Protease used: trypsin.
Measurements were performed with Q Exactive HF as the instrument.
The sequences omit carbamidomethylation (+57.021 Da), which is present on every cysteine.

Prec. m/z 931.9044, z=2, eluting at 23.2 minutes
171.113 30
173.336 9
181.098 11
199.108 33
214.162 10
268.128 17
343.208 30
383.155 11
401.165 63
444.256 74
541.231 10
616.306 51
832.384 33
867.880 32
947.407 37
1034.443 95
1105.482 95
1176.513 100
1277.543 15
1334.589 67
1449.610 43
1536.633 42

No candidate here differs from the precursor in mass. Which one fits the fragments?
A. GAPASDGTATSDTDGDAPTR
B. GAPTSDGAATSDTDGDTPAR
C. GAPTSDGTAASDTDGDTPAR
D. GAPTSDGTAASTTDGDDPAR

Selected: C, GAPTSDGTAASDTDGDTPAR. Totals of matched b and y ions: 6 for A, 11 for B, 13 for C and 10 for D.

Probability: 99%
Explained peaks: 343.208 [y3] | 444.256 [y4] | 616.306 [y6] | 832.384 [y8] | 947.407 [y9] | 1034.443 [y10] | 1105.482 [y11] | 1176.513 [y12] | 1277.543 [y13] | 1334.589 [y14] | 1449.610 [y15] | 1536.633 [y16] | 867.880 [y18++] | 171.113 [int(PT-CO)] | 181.098 [int(PT-H2O)] | 199.108 [int(PT)] | 401.165 [int(PTSD)]